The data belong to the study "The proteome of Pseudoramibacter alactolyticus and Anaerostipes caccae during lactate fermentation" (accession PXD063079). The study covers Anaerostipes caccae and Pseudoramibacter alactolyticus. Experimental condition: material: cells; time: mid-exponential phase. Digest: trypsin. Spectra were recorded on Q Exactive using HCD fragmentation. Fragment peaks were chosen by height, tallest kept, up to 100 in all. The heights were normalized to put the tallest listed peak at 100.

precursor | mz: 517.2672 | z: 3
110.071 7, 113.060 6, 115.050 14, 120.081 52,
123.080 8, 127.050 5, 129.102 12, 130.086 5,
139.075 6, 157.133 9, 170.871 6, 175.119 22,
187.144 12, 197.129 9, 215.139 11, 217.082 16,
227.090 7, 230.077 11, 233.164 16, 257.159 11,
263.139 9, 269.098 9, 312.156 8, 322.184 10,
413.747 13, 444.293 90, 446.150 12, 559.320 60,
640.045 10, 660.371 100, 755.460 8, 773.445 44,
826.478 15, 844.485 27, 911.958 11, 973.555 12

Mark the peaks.
115.050	b(2)
120.081	imm(F)
175.119	y(1)
187.144	internal-TL-28
197.129	internal-TL-18
215.139	internal-TL
217.082	internal-DT
230.077	b(3)
257.159	y(2)-17
413.747	y(8)-18^2
444.293	y(4)
446.150	b(5)
559.320	y(5)
660.371	y(6)
773.445	y(7)
826.478	y(8)-18
844.485	y(8)
973.555	y(9)-18

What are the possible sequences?
GGDDTLFALTDGIVR, very high, 99%